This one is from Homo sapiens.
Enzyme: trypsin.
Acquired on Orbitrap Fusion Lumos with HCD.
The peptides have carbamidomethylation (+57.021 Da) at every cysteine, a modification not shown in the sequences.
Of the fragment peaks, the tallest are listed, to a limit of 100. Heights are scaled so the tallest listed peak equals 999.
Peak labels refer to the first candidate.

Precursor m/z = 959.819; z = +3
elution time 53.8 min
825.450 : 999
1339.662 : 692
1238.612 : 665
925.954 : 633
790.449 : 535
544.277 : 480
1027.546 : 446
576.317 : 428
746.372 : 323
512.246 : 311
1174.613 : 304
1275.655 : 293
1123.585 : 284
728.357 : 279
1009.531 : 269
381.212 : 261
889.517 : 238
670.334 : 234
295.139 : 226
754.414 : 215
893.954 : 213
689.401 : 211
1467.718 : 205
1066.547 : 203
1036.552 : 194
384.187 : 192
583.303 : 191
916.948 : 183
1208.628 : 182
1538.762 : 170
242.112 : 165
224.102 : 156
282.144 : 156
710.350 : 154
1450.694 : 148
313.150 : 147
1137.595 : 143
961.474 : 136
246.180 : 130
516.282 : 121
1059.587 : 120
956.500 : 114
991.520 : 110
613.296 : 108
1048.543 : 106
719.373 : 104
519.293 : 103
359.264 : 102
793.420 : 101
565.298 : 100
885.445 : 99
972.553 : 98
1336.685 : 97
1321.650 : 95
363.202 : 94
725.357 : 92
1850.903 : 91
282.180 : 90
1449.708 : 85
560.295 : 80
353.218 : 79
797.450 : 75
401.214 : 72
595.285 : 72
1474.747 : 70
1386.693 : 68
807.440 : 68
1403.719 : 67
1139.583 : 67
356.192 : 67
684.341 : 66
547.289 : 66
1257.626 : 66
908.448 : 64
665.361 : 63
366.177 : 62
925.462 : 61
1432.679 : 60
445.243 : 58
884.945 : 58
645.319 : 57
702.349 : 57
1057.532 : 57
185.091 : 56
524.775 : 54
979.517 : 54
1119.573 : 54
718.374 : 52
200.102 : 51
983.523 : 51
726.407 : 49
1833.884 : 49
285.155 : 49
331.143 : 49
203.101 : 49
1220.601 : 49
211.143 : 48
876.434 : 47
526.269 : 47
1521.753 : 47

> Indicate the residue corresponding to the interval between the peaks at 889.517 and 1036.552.
The interval measures 147.035 and matches methionine (M) with oxidation, residue mass 147.035.

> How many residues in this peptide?
28 residues in total.

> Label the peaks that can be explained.
185.091 b2-H2O, 200.102 int. AQ, 203.101 b2, 211.143 int. PL, 224.102 int. PGS-H2O, 242.112 int. PGS, 246.180 y2, 282.144 b3-H2O, 282.180 int. PLA, 313.150 int. APGS, 331.143 int. LGC, 359.264 y3, 381.212 int. PPSV, 384.187 int. PGSAA, 445.243 int. YPLA, 512.246 int. PGSAAQ, 519.293 y4, 544.277 int. PPSVY, 565.298 b6-H2O, 576.317 y5, 583.303 b6, 670.334 y12++, 689.401 y6, 718.374 a7, 725.357 y13-H2O++, 728.357 b7-H2O, 746.372 b7, 790.449 y7, 889.517 y8, 893.954 y18-CH4SO++, 916.948 y18-H2O++, 925.954 y18++, 956.500 b9, 961.474 y19++, 972.553 y9-CH4SO, 1009.531 b10-H2O, 1027.546 b10, 1036.552 y9, 1057.532 y21-H2O++, 1059.587 y10-CH4SO, 1066.547 y21++, 1123.585 y10, 1174.613 y11-CH4SO, 1220.601 y11-H2O, 1238.612 y11, 1275.655 y12-CH4SO, 1321.650 y12-H2O, 1339.662 y12, 1403.719 y13-CH4SO, 1449.708 y13-H2O, 1450.694 y13-NH3, 1467.718 y13, 1474.747 y14-CH4SO, 1521.753 b16-NH3, 1833.884 y18-NH3, 1850.903 y18

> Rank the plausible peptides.
TTPPSVYPLAPGSAAQTN[Deamidated]SM[Oxidation]VTLGCLVK
Confidence: secure

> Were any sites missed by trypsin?
Count: 0.

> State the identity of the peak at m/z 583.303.
Peak m/z 583.303 -> b6: the first 6 residues (TTPPSV), charge 1+.

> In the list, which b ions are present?
b2, b6, b7, b9 and b10.